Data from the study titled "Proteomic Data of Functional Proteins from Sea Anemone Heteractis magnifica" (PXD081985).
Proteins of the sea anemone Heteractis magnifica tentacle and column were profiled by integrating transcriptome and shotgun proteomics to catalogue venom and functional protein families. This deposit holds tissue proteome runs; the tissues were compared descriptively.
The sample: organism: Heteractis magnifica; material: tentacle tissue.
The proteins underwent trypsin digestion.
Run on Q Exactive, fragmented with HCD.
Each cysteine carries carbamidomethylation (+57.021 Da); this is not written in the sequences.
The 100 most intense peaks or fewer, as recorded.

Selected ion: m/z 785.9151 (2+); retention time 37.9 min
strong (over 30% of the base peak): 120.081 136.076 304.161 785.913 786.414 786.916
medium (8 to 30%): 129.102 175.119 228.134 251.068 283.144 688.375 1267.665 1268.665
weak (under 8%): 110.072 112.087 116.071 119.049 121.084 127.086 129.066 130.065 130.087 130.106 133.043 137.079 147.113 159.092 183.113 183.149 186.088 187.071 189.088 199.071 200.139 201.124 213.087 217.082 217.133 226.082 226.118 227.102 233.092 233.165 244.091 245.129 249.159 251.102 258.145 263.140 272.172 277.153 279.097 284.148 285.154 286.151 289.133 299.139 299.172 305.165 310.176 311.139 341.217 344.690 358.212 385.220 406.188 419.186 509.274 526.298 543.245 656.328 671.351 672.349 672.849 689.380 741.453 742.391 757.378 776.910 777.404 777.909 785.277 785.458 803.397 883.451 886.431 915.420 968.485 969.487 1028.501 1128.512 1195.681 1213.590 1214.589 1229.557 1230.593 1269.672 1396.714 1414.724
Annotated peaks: 175.119 (y(1)+), 304.161 (y(2)+), 419.186 (y(3)+), 688.375 (y(5)+), 803.397 (y(6)+), 672.349 (y(11)++), 129.066 (b(2)+), 228.134 (b(3)+), 341.217 (b(4)+), 526.298 (b(6)+), 883.451 (b(9)+), 1267.665 (b(12)+), 1396.714 (b(13)+), 286.151 (y(2)-H2O+), 671.351 (y(5)-NH3+), 915.420 (y(7)-NH3+), 1028.501 (y(8)-NH3+), 1213.590 (y(10)-NH3+), 509.274 (b(6)-NH3+), 200.139 (a(3)+), 776.910 (precursor-H2O++), 777.404 (precursor-NH3++), 785.913 (precursor++), 299.172 (internal-LGQ), 385.220 (internal-DLR), 112.087 (immonium R-NH3), 305.165 (y(2)+ isotope), 672.849 (y(11)++ isotope), 689.380 (y(5)+ isotope), 777.909 (precursor-NH3++ isotope), 786.414 (precursor++ isotope), 786.916 (precursor++ 2nd isotope), 1214.589 (y(10)-NH3+ isotope), 1268.665 (b(12)+ isotope), 1269.672 (b(12)+ 2nd isotope)
Candidate: AGVLGQLEDLRDER
Posterior probability: 0.98
Mods: none
Cleavages seen: 9 of 13
Precursor neutral mass: 1569.816 Da
Residues whose order the peaks leave open: A1-G2, G5-Q6, L7-E8, L10-R11